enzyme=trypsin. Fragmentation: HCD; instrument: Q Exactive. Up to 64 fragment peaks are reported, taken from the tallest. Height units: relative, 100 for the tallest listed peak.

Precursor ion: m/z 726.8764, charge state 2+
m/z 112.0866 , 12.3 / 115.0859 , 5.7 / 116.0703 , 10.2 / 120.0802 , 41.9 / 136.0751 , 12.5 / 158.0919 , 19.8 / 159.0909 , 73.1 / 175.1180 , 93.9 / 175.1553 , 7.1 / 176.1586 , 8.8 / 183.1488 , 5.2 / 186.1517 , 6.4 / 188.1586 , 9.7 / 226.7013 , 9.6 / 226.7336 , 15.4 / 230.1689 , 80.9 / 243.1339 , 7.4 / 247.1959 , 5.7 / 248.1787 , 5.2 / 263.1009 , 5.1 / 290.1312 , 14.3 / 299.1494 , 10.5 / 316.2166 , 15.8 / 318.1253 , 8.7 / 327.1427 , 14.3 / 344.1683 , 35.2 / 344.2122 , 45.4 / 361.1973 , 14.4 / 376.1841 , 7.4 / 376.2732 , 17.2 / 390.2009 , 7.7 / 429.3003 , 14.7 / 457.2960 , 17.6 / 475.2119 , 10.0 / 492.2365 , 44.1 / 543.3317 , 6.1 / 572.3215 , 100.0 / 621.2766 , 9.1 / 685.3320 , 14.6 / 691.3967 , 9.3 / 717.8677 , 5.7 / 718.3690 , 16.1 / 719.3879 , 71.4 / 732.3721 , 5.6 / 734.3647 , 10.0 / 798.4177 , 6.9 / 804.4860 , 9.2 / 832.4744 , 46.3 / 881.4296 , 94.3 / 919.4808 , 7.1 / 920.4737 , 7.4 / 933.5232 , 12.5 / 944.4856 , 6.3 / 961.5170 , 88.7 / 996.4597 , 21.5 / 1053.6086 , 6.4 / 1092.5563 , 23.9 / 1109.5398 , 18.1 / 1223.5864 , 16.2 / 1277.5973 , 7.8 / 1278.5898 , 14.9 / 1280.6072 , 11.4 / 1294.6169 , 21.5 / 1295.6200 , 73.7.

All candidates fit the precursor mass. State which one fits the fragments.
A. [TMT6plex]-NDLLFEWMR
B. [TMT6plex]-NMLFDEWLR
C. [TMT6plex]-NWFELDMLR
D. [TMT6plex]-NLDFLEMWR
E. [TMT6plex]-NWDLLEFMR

(D)
Ion types: b and y; matched: 10 for A, 5 for B, 5 for C, 15 for D and 4 for E.

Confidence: confident, 99%
Peak annotations: {"y1": 175.1180, "y2": 361.1973, "y3": 492.2365, "y4": 621.2766, "y5": 734.3647, "y6": 881.4296, "y7": 996.4597, "y8": 1109.5398, "b1": 344.2122, "b2": 457.2960, "b3": 572.3215, "b4": 719.3879, "b5": 832.4744, "b6": 961.5170, "b7": 1092.5563, "y1-NH3": 158.0919, "y2-NH3": 344.1683, "y3-NH3": 475.2119, "b6-NH3": 944.4856, "a1": 316.2166, "a2": 429.3003, "a4": 691.3967, "a5": 804.4860, "a6": 933.5232, "precursor-H2O^2": 717.8677, "precursor-NH3^2": 718.3690, "int LE": 243.1339, "int DF": 263.1009, "int MW-CO": 290.1312, "int MW": 318.1253, "int LDF": 376.1841, "int FLE": 390.2009, "Imm-R-NH3": 112.0866, "Imm-F": 120.0802, "Imm-W": 159.0909, "intact tag": 230.1689}